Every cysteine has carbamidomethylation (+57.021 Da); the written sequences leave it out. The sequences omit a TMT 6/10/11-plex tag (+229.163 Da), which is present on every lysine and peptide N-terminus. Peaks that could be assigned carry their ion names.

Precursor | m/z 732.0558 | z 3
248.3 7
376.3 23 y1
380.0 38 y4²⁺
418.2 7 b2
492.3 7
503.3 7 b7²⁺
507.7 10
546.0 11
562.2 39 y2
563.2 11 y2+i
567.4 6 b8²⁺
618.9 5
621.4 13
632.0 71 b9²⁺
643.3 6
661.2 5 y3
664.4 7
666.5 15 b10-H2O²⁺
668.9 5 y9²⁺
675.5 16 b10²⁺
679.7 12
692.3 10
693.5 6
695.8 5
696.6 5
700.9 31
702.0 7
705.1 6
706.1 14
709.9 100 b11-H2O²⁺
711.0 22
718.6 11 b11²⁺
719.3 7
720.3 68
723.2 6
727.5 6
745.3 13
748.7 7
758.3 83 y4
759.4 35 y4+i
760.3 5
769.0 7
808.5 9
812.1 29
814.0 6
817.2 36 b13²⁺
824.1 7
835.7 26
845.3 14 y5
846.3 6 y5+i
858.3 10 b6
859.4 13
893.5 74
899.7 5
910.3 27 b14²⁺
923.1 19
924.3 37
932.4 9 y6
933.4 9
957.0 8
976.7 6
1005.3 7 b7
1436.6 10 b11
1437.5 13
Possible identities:
#1 STPQSQFQESSPVWK, 0.99
Monoisotopic mass: 2193.1472 Da
Error: -0.7 ppm
Share of listed intensity explained: 51%
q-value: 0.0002
Source protein: Methylmalonyl-CoA epimerase, mitochondrial (Mcee, Q9D1I5)
Measured neutral mass: 2193.146 Da
Termini: one end was not made by the enzyme
Order not fixed by the main ion series: S1-T2, P3-Q6

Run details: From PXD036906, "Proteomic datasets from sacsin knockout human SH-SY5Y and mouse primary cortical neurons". Sample organism: Mus musculus. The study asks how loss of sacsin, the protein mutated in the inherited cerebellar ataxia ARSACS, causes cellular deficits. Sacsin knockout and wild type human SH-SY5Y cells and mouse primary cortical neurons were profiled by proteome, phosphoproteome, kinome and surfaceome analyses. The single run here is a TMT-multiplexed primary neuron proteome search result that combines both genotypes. Proteins were cut into peptides with trypsin. Fragmentation: CID. Low-resolution MS/MS; allow 0.5 m/z on fragment masses.